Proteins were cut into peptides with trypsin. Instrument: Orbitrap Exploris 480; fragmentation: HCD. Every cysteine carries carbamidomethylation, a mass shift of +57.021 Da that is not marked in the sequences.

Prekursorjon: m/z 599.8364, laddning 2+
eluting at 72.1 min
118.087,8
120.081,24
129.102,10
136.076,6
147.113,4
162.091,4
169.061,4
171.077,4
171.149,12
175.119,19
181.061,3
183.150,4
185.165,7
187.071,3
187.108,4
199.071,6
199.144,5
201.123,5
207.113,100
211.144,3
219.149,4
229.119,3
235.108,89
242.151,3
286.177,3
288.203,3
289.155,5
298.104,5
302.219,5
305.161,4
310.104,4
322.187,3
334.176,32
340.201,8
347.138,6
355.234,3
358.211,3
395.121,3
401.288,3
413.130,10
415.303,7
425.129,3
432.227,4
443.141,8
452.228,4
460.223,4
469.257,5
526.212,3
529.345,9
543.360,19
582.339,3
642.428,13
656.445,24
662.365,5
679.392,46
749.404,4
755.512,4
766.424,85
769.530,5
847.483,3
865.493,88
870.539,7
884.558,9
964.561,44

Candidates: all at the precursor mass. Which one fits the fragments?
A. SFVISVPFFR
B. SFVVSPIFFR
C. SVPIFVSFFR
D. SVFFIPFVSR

B
b and y ions with a match: 7 for A, 11 for B, 4 for C and 4 for D.

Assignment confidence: 99%
Ions assigned: 207.113 [a2] | 235.108 [b2] | 865.493 [y7] | 766.424 [y6] | 679.392 [y5] | 964.561 [y8] | 334.176 [b3] | 120.081 [F immonium] | 175.119 [y1] | 171.149 [internal-VV-CO] | 340.201 [y5²⁺] | 662.365 [y5-NH3] | 469.257 [y3] | 199.144 [internal-VV] | 183.150 [internal-PI-CO] | 305.161 [y2-NH3] | 187.108 [internal-VS] | 452.228 [y3-NH3] | 749.404 [y6-NH3] | 286.177 [internal-VVS] | 322.187 [y2] | 211.144 [internal-PI] | 582.339 [y4] | 358.211 [internal-PIF] | 847.483 [y7-H2O]